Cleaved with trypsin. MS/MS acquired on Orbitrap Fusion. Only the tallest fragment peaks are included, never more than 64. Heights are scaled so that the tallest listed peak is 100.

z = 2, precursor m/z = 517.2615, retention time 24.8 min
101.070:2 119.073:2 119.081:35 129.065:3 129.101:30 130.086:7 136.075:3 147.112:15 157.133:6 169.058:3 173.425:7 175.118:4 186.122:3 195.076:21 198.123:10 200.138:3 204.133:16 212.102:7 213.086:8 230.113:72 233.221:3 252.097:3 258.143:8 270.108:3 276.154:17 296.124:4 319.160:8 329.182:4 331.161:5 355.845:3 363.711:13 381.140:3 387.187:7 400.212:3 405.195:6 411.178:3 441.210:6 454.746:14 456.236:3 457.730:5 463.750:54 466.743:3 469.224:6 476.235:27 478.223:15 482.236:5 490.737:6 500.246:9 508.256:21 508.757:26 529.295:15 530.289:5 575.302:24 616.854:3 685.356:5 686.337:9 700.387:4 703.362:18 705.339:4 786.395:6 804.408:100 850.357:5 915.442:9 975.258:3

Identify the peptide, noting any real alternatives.
TQTQVAEEK
Posterior probability: 0.99

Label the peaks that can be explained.
147.11 is y1, 276.15 is y2, 405.20 is y3, 476.24 is y4, 575.30 is y5, 703.36 is y6, 804.41 is y7, 466.74 is y8^2+, 230.11 is b2, 331.16 is b3, 129.10 is y1-H2O, 130.09 is y1-NH3, 258.14 is y2-H2O, 387.19 is y3-H2O, 685.36 is y6-H2O, 686.34 is y6-NH3, 786.40 is y7-H2O, 915.44 is y8-NH3, 457.73 is y8-H2O^2+, 212.10 is b2-H2O, 213.09 is b2-NH3, 441.21 is b4-H2O, 508.26 is prec-H2O^2+, 329.18 is int TQV, 101.07 is immonium Q, 508.76 is prec-H2O^2+ M+1

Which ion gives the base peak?
Ion y7 is the peak at m/z 804.408: the last 7 residues (TQVAEEK), charge 1+.

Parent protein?
Trypsin (CLOSTASPAR_01013, C0CVL0, [Clostridium] asparagiforme), residues 351 to 359.

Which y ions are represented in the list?
y1, y2, y3, y4, y5, y6, y7 and y8.